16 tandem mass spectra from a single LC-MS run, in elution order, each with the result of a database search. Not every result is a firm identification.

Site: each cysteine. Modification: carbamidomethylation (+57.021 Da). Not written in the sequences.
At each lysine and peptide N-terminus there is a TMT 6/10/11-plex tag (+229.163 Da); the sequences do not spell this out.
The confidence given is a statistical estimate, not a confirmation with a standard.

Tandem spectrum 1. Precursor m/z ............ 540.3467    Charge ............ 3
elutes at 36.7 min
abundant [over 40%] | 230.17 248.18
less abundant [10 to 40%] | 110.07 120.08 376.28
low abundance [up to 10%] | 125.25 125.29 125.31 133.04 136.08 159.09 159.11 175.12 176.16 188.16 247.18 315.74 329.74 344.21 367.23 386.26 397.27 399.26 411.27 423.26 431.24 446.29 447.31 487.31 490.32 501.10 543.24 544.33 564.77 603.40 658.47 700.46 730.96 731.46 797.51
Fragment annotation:
376.28 y1 +K
490.32 y2 +N
603.40 y3 +I
700.46 y4 +P
797.51 y5 +P
399.26 y5²⁺
658.47 b2 +AK
329.74 b2²⁺
411.27 b3²⁺ +Y
136.08 Imm-Y
230.17 cleaved tag
Leading candidate: AKYPPINK via the M+1 peak
P(correct): 0.99

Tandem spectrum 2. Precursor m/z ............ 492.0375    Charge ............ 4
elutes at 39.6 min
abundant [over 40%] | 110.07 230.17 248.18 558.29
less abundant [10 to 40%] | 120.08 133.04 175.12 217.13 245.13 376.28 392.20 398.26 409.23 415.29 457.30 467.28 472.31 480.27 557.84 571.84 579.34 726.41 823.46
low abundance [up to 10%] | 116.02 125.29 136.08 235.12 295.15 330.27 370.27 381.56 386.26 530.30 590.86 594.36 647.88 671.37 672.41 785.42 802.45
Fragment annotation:
175.12 y1 +R
409.23 y3 +PH
480.27 y4 +A
579.34 y5 +V
726.41 y6 +F
823.46 y7 +P
590.86 y8²⁺ +K
647.88 y9²⁺ +N
398.26 b2 +PA
558.29 b3 +C
671.37 b4 +L
785.42 b5 +N
571.84 b6²⁺ +K
295.15 y2-NH3
392.20 y3-NH3
370.27 a2
530.30 a3
217.13 int PF-CO
235.12 int PH
245.13 int PF
472.31 int NK
110.07 Imm-H
120.08 Imm-F
133.04 Imm-C(cam)
230.17 cleaved tag
Leading candidate: PACLNKPFVAPHR
P(correct): 0.99

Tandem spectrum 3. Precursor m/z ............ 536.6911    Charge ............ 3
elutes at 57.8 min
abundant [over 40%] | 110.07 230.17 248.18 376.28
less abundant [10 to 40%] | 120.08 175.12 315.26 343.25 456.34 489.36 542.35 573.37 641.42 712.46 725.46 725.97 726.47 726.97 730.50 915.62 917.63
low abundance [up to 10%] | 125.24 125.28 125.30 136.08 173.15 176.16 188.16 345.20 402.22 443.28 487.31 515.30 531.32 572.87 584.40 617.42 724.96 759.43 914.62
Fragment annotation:
376.28 y1 +K
345.20 b1 +D
402.22 b2 +G
515.30 b3 +I
487.31 a3
120.08 Imm-F
230.17 cleaved tag
Leading candidate: DGIVLFKK via the M+1 peak
P(correct): 0.45
Runners-up: LLQGFKSK (0.25)
More than one peptide fits the precursor and some of the fragments.

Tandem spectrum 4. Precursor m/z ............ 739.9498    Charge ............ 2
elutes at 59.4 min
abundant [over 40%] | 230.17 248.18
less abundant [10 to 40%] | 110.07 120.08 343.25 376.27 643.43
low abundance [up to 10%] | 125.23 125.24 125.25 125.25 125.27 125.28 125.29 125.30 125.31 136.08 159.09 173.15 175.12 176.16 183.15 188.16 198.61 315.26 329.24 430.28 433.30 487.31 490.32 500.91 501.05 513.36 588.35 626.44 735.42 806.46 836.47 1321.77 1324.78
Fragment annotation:
376.27 y1 +K
643.43 y4 +PGI
343.25 b1 +L
430.28 b2 +S
487.31 b3 +G
588.35 b4 +T
735.42 b5 +F
836.47 b6 +T
315.26 a1
120.08 Imm-F
230.17 cleaved tag
Leading candidate: LSGTFTPGIK
P(correct): 0.99

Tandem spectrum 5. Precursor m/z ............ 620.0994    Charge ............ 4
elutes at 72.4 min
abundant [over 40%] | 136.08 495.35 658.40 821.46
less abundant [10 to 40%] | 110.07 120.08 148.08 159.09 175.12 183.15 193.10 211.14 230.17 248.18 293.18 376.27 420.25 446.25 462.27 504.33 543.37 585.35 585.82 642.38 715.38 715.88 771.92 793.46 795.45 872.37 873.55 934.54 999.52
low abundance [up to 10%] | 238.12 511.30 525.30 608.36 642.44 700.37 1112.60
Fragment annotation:
175.12 y1 +R
873.55 y5
585.82 y7²⁺ +HC
715.38 y10²⁺ +GTT
771.92 y11²⁺ +L
543.37 b3 +LSL
658.40 b4 +D
821.46 b5 +Y
934.54 b6 +I
793.46 a5
110.07 Imm-H
120.08 Imm-F
136.08 Imm-Y
230.17 cleaved tag
715.88 y10²⁺ iso1
Leading candidate: LSLDYILGTTHCPKPFR via the M+1 peak
P(correct): 0.99

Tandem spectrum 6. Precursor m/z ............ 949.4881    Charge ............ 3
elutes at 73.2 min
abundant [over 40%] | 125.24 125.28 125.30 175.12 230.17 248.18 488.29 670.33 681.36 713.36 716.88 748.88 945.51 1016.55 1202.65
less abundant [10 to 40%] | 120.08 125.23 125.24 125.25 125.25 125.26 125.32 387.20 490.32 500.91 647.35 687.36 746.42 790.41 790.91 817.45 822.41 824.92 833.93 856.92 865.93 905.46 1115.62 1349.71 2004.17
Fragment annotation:
175.12 y1 +R
647.35 y6
746.42 y7 +V
817.45 y8 +A
945.51 y10 +GA
1016.55 y11 +A
1115.62 y12 +V
1202.65 y13 +S
1349.71 y14 +F
488.29 b4²⁺
713.36 b8²⁺
748.88 b9²⁺ +A
822.41 b10²⁺ +F
865.93 b11²⁺ +S
856.92 b11-H2O²⁺
120.08 Imm-F
230.17 cleaved tag
Leading candidate: KSWDSM(+15.99)SEAFSVAGAAVALSSNR via the M+1 peak
P(correct): 0.99

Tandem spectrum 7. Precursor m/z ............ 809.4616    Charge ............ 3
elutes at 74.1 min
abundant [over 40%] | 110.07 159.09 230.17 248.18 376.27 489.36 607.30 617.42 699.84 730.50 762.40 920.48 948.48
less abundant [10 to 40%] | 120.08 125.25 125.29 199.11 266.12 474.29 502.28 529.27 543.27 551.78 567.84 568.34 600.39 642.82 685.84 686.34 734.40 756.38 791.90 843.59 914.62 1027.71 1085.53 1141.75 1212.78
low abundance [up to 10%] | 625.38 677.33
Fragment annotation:
376.27 y1 +K
489.36 y2 +L
617.42 y3 +Q
730.50 y4 +L
843.59 y5 +L
914.62 y6 +A
1027.71 y7 +L
1141.75 y8 +N
1212.78 y9 +A
502.28 b3 +GNT
762.40 b5 +PY
948.48 b6 +W
1085.53 b7 +H
543.27 b7²⁺
607.30 b8²⁺ +Q
642.82 b9²⁺ +A
699.84 b10²⁺ +N
756.38 b11²⁺ +L
791.90 b12²⁺ +A
600.39 y3-NH3
474.29 a3
734.40 a5
920.48 a6
199.11 int TP
266.12 int HQ
110.07 Imm-H
159.09 Imm-W
230.17 cleaved tag
Leading candidate: GNTPYWHQANLALLQLK via the M+1 peak
P(correct): 0.99

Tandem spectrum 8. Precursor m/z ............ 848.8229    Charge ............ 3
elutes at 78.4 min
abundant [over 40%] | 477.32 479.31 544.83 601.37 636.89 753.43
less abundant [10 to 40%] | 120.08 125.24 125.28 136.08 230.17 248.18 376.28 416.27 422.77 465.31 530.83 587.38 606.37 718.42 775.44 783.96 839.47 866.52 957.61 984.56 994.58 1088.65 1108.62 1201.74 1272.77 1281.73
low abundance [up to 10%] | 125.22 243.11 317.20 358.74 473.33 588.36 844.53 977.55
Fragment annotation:
376.28 y1 +K
477.32 y2 +T
606.37 y3 +E
753.43 y4 +F
866.52 y5 +L
994.58 y6 +Q
1108.62 y7 +N
358.74 b2²⁺ +KE
844.53 b3 +Q
422.77 b3²⁺
957.61 b4 +L
479.31 b4²⁺
1088.65 b5 +M
544.83 b5²⁺
1201.74 b6 +I
601.37 b6²⁺
1272.77 b7 +A
636.89 b7²⁺
718.42 b8²⁺ +Y
775.44 b9²⁺ +N
839.47 b10²⁺ +Q
588.36 y3-H2O
977.55 y6-NH3
243.11 int NQ
120.08 Imm-F
136.08 Imm-Y
230.17 cleaved tag
Leading candidate: KEQLMIAYNQLFETK via the M+1 peak
P(correct): 0.99

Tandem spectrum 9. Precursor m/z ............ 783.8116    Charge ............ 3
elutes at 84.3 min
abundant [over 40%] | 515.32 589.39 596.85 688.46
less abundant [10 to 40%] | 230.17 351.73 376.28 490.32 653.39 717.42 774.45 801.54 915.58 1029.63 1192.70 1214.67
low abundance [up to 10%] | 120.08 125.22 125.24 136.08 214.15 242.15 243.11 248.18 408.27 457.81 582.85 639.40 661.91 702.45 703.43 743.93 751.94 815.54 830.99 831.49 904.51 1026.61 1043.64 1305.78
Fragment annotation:
376.28 y1 +K
490.32 y2 +N
589.39 y3 +V
688.46 y4 +V
801.54 y5 +L
915.58 y6 +N
1043.64 y7 +Q
702.45 b2 +KD
351.73 b2²⁺
815.54 b3 +I
408.27 b3²⁺
457.81 b4²⁺ +V
1029.63 b5 +D
515.32 b5²⁺
1192.70 b6 +Y
596.85 b6²⁺
1305.78 b7 +L
653.39 b7²⁺
717.42 b8²⁺ +Q
774.45 b9²⁺ +N
830.99 b10²⁺ +L
1026.61 y7-NH3
214.15 int LQ-CO
242.15 int LQ
243.11 int QN
136.08 Imm-Y
230.17 cleaved tag
831.49 b10²⁺ iso1
Leading candidate: KDIVDYLQNLVVNK via the M+1 peak
P(correct): 0.99

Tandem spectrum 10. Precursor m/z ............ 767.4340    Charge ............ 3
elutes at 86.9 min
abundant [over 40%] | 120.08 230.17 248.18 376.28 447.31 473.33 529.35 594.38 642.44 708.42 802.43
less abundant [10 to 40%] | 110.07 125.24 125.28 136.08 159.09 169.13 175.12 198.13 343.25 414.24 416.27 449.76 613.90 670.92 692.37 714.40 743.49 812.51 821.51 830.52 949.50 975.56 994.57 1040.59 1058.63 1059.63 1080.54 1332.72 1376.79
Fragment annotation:
376.28 y1 +K
447.31 y2 +A
594.38 y3 +F
708.42 y4 +N
821.51 y5 +L
416.27 b2 +SV
529.35 b3 +I
642.44 b4 +L
743.49 b5 +T
830.52 b6 +S
1058.63 b8 +LD
812.51 b6-H2O
120.08 Imm-F
230.17 cleaved tag
1059.63 b8 iso1
Leading candidate: SVILTSLDGTDFLNFAK via the M+1 peak
P(correct): 0.99

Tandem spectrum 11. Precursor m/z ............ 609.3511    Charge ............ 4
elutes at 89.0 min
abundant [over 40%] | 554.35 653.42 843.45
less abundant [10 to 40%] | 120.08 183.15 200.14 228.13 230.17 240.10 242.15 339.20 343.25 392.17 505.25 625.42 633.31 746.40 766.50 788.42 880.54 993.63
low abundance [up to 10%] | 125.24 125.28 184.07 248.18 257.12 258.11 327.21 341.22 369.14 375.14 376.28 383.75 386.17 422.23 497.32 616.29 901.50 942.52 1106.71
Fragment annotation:
392.17 y3 +CGR
505.25 y4 +I
633.31 y5 +Q
746.40 y6 +I
843.45 y7 +P
422.23 y7²⁺
942.52 y8 +V
343.25 b1 +L
554.35 b3 +PN
653.42 b4 +V
766.50 b5 +I
880.54 b6 +N
993.63 b7 +I
1106.71 b8 +L
375.14 y3-NH3
616.29 y5-NH3
625.42 a4
200.14 int IN-CO
228.13 int IN
240.10 int QE-H2O
242.15 int LQ
257.12 int QQ
258.11 int QE
339.20 int PIQ
341.22 int INI
386.17 int QQE
230.17 cleaved tag
Leading candidate: LPNVINILQQEVPIQICGR via the M+1 peak
P(correct): 0.95

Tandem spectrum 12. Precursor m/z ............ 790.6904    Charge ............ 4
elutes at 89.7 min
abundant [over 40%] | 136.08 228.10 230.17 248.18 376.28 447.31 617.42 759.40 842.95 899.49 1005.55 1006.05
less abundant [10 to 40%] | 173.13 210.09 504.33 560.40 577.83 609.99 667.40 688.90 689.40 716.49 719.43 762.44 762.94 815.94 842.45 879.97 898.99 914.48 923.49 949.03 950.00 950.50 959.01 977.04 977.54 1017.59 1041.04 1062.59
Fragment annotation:
376.28 y1 +K
447.31 y2 +A
560.40 y3 +L
617.42 y4 +G
716.49 y5 +V
719.43 b4
1017.59 b7 +LGQ
577.83 b8²⁺ +H
759.40 b11²⁺ +FTD
815.94 b12²⁺ +L
879.97 b13²⁺ +Q
923.49 b14²⁺ +S
959.01 b15²⁺ +A
914.48 b14-H2O²⁺
950.00 b15-H2O²⁺
950.50 b15-NH3²⁺
136.08 Imm-Y
230.17 cleaved tag
Leading candidate: LQTFLGQHFTDLQSAYYSIVGLAK via the M+1 peak
P(correct): 0.99

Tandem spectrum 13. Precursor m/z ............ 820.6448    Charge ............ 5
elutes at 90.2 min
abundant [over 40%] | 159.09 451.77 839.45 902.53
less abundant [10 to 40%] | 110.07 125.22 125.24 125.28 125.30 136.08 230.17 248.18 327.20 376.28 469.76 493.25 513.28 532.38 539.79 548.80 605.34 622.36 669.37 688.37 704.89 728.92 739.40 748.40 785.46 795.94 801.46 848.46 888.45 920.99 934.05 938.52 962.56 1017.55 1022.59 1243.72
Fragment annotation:
376.28 y1 +K
532.38 y2 +R
902.53 y6
451.77 y6²⁺
1017.55 y7 +D
1243.72 y9 +LI
622.36 y9²⁺
728.92 y11²⁺ +NV
785.46 y12²⁺ +I
934.05 y15²⁺ +PSL
962.56 y16²⁺ +G
688.37 b4
801.46 b5 +L
938.52 b6 +H
469.76 b6²⁺
513.28 b7²⁺ +S
548.80 b8²⁺ +A
605.34 b9²⁺ +L
669.37 b10²⁺ +Q
704.89 b11²⁺ +A
748.40 b12²⁺ +S
848.46 b14²⁺ +LS
539.79 b8-H2O²⁺
739.40 b12-H2O²⁺
795.94 b13-H2O²⁺
839.45 b14-H2O²⁺
920.99 b15-H2O²⁺
327.20 int INV
110.07 Imm-H
136.08 Imm-Y
159.09 Imm-W
230.17 cleaved tag
Leading candidate: TVEELHSALQASLSYWEGPSLINVLIDPASDRK via the M+2 peak
P(correct): 0.99

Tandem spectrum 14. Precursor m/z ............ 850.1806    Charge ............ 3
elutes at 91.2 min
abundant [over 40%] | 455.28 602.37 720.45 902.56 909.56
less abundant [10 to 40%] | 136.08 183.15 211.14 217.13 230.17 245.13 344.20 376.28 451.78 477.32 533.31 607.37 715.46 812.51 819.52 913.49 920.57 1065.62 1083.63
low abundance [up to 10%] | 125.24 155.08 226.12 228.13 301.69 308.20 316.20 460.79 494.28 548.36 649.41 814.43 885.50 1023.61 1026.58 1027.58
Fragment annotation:
376.28 y1 +K
602.37 y3 +PE
301.69 y3²⁺
715.46 y4 +L
812.51 y5 +P
909.56 y6 +P
455.28 y6²⁺
494.28 b2 +TY
607.37 b3 +L
720.45 b4 +L
819.52 b5 +V
920.57 b6 +T
1083.63 b7 +Y
902.56 b6-H2O
1065.62 b7-H2O
183.15 int IP-CO
211.14 int IP
217.13 int PF-CO
245.13 int PF
308.20 int IPP
344.20 int PFV
136.08 Imm-Y
230.17 cleaved tag
Leading candidate: TYLLVTYPFVVIPPLPEK via the M+1 peak
P(correct): 0.99

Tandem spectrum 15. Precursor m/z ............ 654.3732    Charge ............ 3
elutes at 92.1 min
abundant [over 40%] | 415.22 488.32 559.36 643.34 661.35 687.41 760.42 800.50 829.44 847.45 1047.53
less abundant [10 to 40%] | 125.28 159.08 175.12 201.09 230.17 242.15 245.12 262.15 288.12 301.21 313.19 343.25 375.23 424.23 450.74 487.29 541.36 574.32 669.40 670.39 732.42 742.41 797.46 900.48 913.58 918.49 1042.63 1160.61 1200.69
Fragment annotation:
175.12 y1 +R
262.15 y2 +S
375.23 y3 +L
488.32 y4 +L
559.36 y5 +A
687.41 y6 +Q
800.50 y7 +L
913.58 y8 +L
1042.63 y9 +E
1200.69 y11 +SA
301.21 b1 +A
487.29 b2 +W
574.32 b3 +S
661.35 b4 +S
760.42 b5 +V
847.45 b6 +S
918.49 b7 +A
1047.53 b8 +E
1160.61 b9 +L
245.12 y2-NH3
669.40 y6-H2O
670.39 y6-NH3
643.34 b4-H2O
742.41 b5-H2O
829.44 b6-H2O
900.48 b7-H2O
732.42 a5
159.08 int SA
201.09 int AE
242.15 int LQ
288.12 int SAE
313.19 int LQA
230.17 cleaved tag
Leading candidate: AWSSVSAELLQALLSR via the M+1 peak
P(correct): 0.99

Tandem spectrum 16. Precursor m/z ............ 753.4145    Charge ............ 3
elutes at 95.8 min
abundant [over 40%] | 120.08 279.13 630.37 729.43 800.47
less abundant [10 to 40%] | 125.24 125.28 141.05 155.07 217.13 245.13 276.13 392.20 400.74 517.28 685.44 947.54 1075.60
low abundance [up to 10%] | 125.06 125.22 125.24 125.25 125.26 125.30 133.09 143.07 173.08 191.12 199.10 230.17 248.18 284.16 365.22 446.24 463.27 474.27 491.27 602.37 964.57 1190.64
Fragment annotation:
279.13 y2 +PY
446.24 b2 +DT
517.28 b3 +A
630.37 b4 +L
729.43 b5 +V
800.47 b6 +A
947.54 b7 +F
1075.60 b8 +Q
602.37 a4
217.13 int PF-CO
245.13 int PF
276.13 int FQ
392.20 int PFF
491.27 int PFFV
120.08 Imm-F
230.17 cleaved tag
Leading candidate: DTALVAFQPFFVSLTLPY
P(correct): 0.90

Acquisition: Sampled organism(s): Gadus morhua. Juvenile male Atlantic cod were injected with the Ppar agonists WY-14,643 or GW501516 at low and high dose, or with solvent control. Liver proteomics with TMT 10-plex labelling was used to study effects on lipid metabolism. Conditions of this sample: material: liver. Proteins were subjected to digestion with trypsin. Which instrument and fragmentation? Q Exactive and HCD.